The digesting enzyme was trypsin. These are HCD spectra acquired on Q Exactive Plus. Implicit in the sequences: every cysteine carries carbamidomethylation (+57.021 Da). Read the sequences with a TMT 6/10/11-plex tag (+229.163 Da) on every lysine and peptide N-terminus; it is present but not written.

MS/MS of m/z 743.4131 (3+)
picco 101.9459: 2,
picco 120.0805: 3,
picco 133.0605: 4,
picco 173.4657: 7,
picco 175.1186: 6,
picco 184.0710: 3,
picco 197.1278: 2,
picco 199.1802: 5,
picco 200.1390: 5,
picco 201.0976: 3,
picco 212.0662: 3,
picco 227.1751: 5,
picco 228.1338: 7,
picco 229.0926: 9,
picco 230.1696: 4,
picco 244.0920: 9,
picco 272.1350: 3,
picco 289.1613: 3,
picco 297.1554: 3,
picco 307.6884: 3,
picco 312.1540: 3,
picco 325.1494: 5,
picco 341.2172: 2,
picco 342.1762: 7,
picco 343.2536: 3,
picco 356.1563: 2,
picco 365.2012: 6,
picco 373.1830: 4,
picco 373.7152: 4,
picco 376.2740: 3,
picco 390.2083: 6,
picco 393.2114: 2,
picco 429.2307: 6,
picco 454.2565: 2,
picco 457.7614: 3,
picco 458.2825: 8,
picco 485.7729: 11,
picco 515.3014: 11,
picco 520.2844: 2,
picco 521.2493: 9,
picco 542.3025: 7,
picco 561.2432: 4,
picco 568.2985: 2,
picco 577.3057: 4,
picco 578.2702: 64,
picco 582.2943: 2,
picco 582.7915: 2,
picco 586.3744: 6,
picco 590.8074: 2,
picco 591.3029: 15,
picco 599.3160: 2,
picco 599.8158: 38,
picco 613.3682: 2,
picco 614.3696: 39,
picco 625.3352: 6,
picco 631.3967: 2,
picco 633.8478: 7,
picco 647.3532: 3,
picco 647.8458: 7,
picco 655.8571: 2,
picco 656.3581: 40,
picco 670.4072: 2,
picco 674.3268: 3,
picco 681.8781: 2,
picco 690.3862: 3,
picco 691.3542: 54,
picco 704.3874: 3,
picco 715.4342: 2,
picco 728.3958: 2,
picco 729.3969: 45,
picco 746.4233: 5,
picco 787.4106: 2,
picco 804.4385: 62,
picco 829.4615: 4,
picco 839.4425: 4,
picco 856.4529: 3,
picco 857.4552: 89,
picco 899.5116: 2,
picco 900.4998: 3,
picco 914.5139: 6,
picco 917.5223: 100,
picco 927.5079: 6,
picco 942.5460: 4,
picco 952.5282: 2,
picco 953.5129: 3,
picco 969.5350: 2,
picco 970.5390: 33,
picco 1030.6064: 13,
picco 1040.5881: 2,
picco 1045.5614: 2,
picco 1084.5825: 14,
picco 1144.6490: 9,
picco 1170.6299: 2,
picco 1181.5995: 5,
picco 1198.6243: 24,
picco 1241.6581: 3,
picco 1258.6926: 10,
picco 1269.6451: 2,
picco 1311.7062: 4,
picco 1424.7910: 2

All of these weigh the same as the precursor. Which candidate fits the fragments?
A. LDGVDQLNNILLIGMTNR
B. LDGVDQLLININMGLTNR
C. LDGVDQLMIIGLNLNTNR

Candidate A: LDGVDQLNNILLIGMTNR.

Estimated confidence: high
Peak identities:
175.1186 y1
199.1802 internal-IL-CO
200.1390 internal-LN-CO
201.0976 internal-NN-CO
227.1751 internal-IL
228.1338 internal-LN
229.0926 internal-NN
230.1696 cleaved tag
244.0920 internal-DQ
272.1350 y2-NH3
289.1613 y2
341.2172 internal-NIL
342.1762 internal-LNN
343.2536 b1
373.1830 y3-NH3
390.2083 y3
458.2825 b2
515.3014 b3
521.2493 y4
561.2432 y5-NH3
578.2702 y5
586.3744 a4
614.3696 b4
674.3268 y6-NH3
691.3542 y6
729.3969 b5
787.4106 y7-NH3
804.4385 y7
829.4615 a6
839.4425 b6-H2O
857.4552 b6
899.5116 y8-H2O
900.4998 y8-NH3
917.5223 y8
942.5460 a7
952.5282 b7-H2O
953.5129 b7-NH3
970.5390 b7
1030.6064 y9
1084.5825 b8
1144.6490 y10
1170.6299 a9
1181.5995 b9-NH3
1198.6243 b9
1241.6581 y11-NH3
1258.6926 y11
1311.7062 b10
1424.7910 b11